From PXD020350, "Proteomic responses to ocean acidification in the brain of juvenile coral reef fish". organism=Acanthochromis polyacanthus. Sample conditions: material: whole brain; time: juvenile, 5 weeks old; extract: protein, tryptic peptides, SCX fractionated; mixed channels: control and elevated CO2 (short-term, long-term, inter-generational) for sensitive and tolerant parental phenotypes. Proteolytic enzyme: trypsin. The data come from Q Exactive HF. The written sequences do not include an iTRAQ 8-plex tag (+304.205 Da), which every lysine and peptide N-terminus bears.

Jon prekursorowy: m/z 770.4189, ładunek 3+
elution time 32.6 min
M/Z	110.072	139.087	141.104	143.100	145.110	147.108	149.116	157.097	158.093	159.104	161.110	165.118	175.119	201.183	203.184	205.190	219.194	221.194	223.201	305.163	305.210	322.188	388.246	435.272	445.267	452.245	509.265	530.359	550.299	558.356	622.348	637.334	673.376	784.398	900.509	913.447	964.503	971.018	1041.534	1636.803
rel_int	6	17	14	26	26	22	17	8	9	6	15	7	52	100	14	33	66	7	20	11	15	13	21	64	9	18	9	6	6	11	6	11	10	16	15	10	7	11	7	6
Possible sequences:
1. M(+15.99)GIGGLDKEFSDIFR, probability 99%
Elemental formula: C89[13C]14H165N25[15N]2O30S; Calculated mass: 2308.2347 Da; Precursor mass error: +0.1 ppm; Bonds covered: 11 of 14; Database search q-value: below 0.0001; Precursor neutral mass: 2308.235 Da
Interpreted peaks: 158.093 is y1-NH3, 175.119 is y1, 305.163 is y2-NH3, 305.210 is whole tag, 322.188 is y2, 435.272 is y3, 452.245 is b1, 509.265 is b2, 550.299 is y4, 558.356 is b3-CH4SO, 622.348 is b3, 637.334 is y5, 673.376 is y8++, 784.398 is y6, 900.509 is b7-CH4SO, 913.447 is y7, 964.503 is b7